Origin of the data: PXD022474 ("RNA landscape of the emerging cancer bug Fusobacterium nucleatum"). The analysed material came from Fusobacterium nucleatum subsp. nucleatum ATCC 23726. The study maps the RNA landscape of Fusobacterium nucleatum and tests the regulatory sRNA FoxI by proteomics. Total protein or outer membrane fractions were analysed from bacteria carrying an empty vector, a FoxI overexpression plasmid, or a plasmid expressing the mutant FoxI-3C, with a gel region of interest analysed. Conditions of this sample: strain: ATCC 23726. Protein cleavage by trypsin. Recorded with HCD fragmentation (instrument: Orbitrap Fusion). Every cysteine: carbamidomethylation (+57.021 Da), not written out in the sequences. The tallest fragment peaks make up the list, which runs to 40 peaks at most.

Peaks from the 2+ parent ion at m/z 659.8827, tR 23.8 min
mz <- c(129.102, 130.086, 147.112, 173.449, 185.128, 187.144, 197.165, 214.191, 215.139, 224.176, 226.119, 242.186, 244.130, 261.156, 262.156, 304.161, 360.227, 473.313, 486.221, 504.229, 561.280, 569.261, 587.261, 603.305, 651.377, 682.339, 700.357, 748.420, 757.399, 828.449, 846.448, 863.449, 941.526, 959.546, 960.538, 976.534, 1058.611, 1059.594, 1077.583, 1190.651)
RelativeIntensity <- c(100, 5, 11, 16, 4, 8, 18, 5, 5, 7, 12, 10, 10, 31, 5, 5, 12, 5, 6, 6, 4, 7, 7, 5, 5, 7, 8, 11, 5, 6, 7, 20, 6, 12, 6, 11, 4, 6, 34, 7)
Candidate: KITIDSSTLVNK
Reliability: near certain
PTMs: none; Elemental formula: C57H103N15O20; Monoisotopic mass: 1317.7504 Da; Error: +0.4 ppm; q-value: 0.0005; Protein's organism: Fusobacterium nucleatum; Measured neutral mass: 1317.751 Da; Order not fixed by the main ion series: S6-T8
Peak annotations: 129.102 y1-H2O, 130.086 y1-NH3, 147.112 y1, 187.144 int. IT-CO, 214.191 a2, 215.139 int. IT, 224.176 b2-H2O, 242.186 b2, 244.130 y2-NH3, 261.156 y2, 360.227 y3, 473.313 y4, 651.377 p-NH3 2+, 748.420 y7, 828.449 b8-H2O, 846.448 b8, 863.449 y8, 941.526 b9-H2O, 959.546 b9, 976.534 y9, 1058.611 b10, 1077.583 y10, 1190.651 y11